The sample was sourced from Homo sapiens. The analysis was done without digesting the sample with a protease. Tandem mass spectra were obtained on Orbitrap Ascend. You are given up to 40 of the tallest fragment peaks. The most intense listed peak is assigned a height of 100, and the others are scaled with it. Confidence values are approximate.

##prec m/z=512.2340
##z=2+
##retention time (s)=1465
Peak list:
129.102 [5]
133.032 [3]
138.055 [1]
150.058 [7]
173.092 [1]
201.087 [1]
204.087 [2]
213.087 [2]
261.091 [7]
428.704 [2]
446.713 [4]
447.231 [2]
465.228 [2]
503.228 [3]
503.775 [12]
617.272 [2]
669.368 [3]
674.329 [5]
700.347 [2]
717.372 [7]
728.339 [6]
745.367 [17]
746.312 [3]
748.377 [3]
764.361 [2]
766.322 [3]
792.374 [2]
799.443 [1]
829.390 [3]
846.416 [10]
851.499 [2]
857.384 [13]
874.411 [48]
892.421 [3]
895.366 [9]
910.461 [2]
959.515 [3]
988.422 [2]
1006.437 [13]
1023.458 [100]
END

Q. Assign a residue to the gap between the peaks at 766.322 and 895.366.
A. The spacing comes out at 129.044. That corresponds to glutamate (E), residue mass 129.043.

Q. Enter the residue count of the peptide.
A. 8 residues long.

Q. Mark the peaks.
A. y1 (150.058); y6 (766.322); y7 (895.366); b5 (674.329); b6 (745.367); b7 (874.411); y2-18 (261.091); b6-17 (728.339); b7-17 (857.384); b7-18^2+ (428.704); a6 (717.372); a7 (846.416); prec-18^2+ (503.228); prec (1023.458)

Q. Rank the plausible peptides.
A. KEREMAEM
Reliability: firm

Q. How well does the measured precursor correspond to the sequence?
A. Calculated m/z 512.2335 implies an error of +0.9 ppm.

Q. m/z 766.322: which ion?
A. Peak m/z 766.322 -> y6: the last 6 residues (REMAEM), charge 1+.

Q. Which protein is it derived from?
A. Prelamin-A/C (LMNA, P02545), residues 341 to 348.